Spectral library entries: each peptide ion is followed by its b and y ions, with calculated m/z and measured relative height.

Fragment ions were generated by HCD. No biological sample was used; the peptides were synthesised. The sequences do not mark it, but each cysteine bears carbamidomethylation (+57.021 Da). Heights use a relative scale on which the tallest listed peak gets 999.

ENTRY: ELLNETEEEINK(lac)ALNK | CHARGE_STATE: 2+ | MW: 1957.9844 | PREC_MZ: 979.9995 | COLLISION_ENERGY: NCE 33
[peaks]
[147.113, 165] = y1
[243.134, 999] = b2
[261.156, 608] = y2
[356.218, 122] = b3
[374.240, 459] = y3
[445.277, 637] = y4
[470.261, 115] = b4
[599.304, 117] = b5
[645.393, 413] = y5
[759.436, 714] = y6
[872.520, 446] = y7
[1001.563, 383] = y8
[1130.605, 473] = y9
[1259.648, 489] = y10
[1360.695, 619] = y11
[1489.738, 180] = y12
[1603.781, 260] = y13

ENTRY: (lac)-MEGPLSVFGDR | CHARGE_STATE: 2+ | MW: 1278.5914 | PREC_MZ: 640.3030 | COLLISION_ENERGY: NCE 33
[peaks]
[175.119, 999] = y1
[347.167, 123] = y3
[397.214, 120] = y7++
[445.740, 147] = y8++
[494.236, 438] = y4
[593.304, 388] = y5
[680.336, 783] = y6
[786.370, 105] = b7
[793.420, 119] = y7
[890.473, 831] = y8
[947.495, 555] = y9
[1076.537, 843] = y10

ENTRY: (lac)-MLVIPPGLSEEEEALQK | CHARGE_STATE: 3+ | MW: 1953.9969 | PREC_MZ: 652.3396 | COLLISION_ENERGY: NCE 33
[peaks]
[147.113, 141] = y1
[204.069, 177] = b1
[275.171, 118] = y2
[317.153, 929] = b2
[388.255, 74] = y3
[416.221, 458] = b3
[459.293, 110] = y4
[529.305, 76] = b4
[588.335, 102] = y5
[665.330, 200] = y12++
[713.857, 999] = y13++
[717.378, 153] = y6
[846.420, 132] = y7
[975.463, 66] = y8
[1062.495, 159] = y9
[1232.600, 49] = y11
[1329.653, 188] = y12

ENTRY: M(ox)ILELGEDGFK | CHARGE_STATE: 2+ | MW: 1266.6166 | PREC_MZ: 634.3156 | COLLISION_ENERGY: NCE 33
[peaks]
[147.113, 211] = y1
[261.127, 524] = b2
[294.181, 78] = y2
[298.140, 25] = y5++
[351.203, 520] = y3
[374.211, 390] = b3
[466.230, 259] = y4
[503.253, 92] = b4
[595.272, 54] = y5
[652.294, 650] = y6
[765.378, 600] = y7
[894.420, 643] = y8
[1007.504, 999] = y9
[1120.589, 81] = y10